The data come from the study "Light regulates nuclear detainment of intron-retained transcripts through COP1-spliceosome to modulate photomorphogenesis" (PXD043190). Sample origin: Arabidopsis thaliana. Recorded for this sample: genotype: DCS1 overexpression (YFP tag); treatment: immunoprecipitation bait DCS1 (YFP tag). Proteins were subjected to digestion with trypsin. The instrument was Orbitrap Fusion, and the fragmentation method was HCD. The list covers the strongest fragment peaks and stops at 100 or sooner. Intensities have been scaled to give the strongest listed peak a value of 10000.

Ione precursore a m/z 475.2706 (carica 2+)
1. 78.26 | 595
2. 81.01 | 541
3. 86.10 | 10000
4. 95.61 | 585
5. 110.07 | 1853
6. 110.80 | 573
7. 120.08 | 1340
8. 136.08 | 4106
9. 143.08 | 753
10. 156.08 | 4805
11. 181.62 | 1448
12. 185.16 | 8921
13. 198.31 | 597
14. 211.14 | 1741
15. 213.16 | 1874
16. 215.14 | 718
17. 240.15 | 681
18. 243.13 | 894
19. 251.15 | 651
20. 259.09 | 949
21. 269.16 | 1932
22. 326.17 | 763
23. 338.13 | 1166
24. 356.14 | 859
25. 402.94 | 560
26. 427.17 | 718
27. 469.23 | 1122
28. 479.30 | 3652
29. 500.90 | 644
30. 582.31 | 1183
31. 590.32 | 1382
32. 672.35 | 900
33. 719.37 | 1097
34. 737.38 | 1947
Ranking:
1) VIEEPLIH (95%)
PTMs: none
Elemental formula: C44H72N10O13
Precursor mass error: -1.5 ppm
Cleavages seen: 4 of 7
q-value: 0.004
Cleavage: one end was not made by the enzyme
Labelled peaks:
y1: 156.08
y2: 269.16
y4: 479.30
y4++: 240.15
y6: 737.38
b2: 213.16
y2-H2O: 251.15
y6-H2O: 719.37
a2: 185.16
int. PL: 211.14
int. IE-CO: 215.14
int. IE: 243.13
int. EE: 259.09
int. EEP-H2O: 338.13
int. EEP: 356.14
int. IEEP: 469.23
imm. L/I: 86.10
imm. H: 110.07